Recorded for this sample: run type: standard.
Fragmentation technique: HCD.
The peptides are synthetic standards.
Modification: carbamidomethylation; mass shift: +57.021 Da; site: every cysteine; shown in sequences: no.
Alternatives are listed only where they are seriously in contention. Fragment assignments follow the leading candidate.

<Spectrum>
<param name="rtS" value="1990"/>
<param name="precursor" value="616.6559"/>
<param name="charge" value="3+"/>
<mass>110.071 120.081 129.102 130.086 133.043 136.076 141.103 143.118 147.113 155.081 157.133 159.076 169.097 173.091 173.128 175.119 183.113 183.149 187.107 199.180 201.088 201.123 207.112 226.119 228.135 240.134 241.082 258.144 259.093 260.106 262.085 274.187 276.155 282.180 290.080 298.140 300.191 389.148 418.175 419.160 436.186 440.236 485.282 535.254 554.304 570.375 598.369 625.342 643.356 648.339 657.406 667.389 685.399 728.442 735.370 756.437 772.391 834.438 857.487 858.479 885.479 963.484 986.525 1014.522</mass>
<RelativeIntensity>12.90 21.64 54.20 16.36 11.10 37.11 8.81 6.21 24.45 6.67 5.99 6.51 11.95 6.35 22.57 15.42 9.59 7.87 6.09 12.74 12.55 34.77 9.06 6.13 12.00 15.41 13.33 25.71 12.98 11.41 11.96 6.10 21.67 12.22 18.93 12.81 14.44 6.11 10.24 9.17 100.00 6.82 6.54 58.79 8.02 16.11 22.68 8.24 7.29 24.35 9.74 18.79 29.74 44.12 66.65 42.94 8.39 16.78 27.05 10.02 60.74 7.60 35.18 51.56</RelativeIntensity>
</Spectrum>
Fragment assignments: 129.10: y1-H2O; 130.09: y1-NH3; 133.04: imm C(cam); 147.11: y1; 159.08: internal SA; 169.10: internal VS-H2O; 173.09: internal AE-CO; 173.13: internal LS-CO; 183.11: internal LS-H2O; 187.11: internal VS; 201.09: internal AE; 201.12: internal LS; 228.14: internal GGL; 241.08: internal EE-H2O; 258.14: y2-H2O; 259.09: internal EE; 260.11: internal VC; 262.09: internal CE-CO; 276.16: y2; 282.18: internal VSL-H2O; 290.08: internal CE; 300.19: internal VSL; 389.15: internal VCE; 418.18: y3-H2O; 419.16: y3-NH3; 436.19: y3; 485.28: b5; 535.25: y4; 570.38: a6; 598.37: b6; 648.34: y5; 657.41: a7; 667.39: b7-H2O; 685.40: b7; 728.44: a8; 735.37: y6; 756.44: b8; 834.44: y7; 857.49: a9; 885.48: b9; 963.48: y8; 986.53: a10; 1014.52: b10
Peptide candidates:
1) LTRGGLSAEEVSLVCEK, near certain, 99%
PTMs: only the fixed ones; Formula: C77H134N22O28S; Monoisotopic mass: 1846.9459 Da; Bond coverage: 12 of 16; Residues the ladder does not order: L1-G5